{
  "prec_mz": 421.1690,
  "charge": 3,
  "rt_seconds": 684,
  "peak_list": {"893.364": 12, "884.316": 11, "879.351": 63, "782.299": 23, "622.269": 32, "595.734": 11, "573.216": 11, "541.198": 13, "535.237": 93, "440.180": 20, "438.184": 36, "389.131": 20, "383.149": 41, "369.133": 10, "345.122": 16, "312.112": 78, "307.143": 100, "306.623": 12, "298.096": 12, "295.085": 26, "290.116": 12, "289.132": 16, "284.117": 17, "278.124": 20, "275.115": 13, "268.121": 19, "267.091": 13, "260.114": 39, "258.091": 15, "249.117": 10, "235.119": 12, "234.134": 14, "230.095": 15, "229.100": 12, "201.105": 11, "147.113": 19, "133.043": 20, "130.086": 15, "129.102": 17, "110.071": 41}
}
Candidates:
  AC[+71.0371]HPC[+57.0215]SPMC[+57.0215]K | 75%
Fragment assignments:
* 110.071 = Imm-H
* 129.102 = y(1)-H2O
* 130.086 = y(1)-NH3
* 133.043 = Imm-C(cam)
* 147.113 = y(1)
* 201.105 = int PM-CO
* 229.100 = int PM
* 230.095 = int PC[+57.0215]-CO
* 235.119 = int HP
* 258.091 = int PC[+57.0215]
* 268.121 = y(4)^2+
* 284.117 = int C[+71.0371]H-CO
* 289.132 = y(2)-H2O
* 290.116 = y(2)-NH3
* 307.143 = y(2)
* 312.112 = int C[+71.0371]H
* 345.122 = int PC[+57.0215]S
* 383.149 = b(3)
* 389.131 = int PMC[+57.0215]
* 438.184 = y(3)
* 440.180 = y(7)^2+
* 535.237 = y(4)
* 573.216 = int PC[+57.0215]SPM
* 595.734 = y(9)^2+
* 622.269 = y(5)
* 782.299 = y(6)
* 879.351 = y(7)

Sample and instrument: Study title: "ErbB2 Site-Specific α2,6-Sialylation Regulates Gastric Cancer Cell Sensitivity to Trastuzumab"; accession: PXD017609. Sample from Homo sapiens. ErbB2 immunoprecipitation, SDS-PAGE, ~185 kDa band excised, reduced, alkylated, in-gel trypsin digestion; nanoLC C18 on Orbitrap Fusion Lumos, top-10 DDA with HexNAc oxonium ion (m/z 204.087) triggered stepped HCD and CID. Proteolysis was carried out with trypsin. How were the ions fragmented? By HCD.